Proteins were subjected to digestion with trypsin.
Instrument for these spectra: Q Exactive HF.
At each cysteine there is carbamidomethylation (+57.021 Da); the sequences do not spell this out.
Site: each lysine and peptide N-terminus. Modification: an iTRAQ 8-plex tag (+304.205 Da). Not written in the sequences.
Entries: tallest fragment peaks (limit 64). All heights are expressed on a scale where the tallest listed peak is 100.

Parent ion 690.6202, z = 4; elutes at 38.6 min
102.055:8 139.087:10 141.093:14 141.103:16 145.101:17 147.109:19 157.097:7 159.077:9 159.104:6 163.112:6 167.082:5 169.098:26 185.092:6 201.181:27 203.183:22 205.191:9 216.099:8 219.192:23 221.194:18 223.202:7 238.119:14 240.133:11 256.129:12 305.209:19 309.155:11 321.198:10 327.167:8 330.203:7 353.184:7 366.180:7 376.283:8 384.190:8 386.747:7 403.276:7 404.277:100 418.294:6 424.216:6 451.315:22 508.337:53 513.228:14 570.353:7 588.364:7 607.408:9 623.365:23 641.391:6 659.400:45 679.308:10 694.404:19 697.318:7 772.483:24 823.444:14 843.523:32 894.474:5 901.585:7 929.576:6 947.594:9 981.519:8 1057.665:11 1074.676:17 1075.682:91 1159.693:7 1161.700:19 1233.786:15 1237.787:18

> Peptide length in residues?
23 amino acid residues.

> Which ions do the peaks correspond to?
451.315: y1, 508.337: y2, 623.365: y3, 694.404: y4, 823.444: y5, 894.474: y6, 981.519: y7, 404.277: b1, 588.364: b3, 659.400: b4, 772.483: b5, 843.523: b6, 570.353: b3-H2O, 641.391: b4-H2O, 376.283: a1, 238.119: internal PSA-H2O, 240.133: internal APA, 256.129: internal PSA, 327.167: internal APAS, 424.216: internal PSPAA, 513.228: internal PASQE, 102.055: imm(E)

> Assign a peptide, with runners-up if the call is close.
VPSALAPASQEPSPAASAEADGK
Est. probability: 0.99

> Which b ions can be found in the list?
b1, b3, b4, b5 and b6.

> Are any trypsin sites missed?
No missed sites.

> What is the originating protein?
Dynamin-1-like protein (DNM1L, A0A452FVT3), residues 507 to 529 (not unique: other genes encoding it, 3).

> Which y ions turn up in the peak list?
y1, y2, y3, y4, y5, y6 and y7.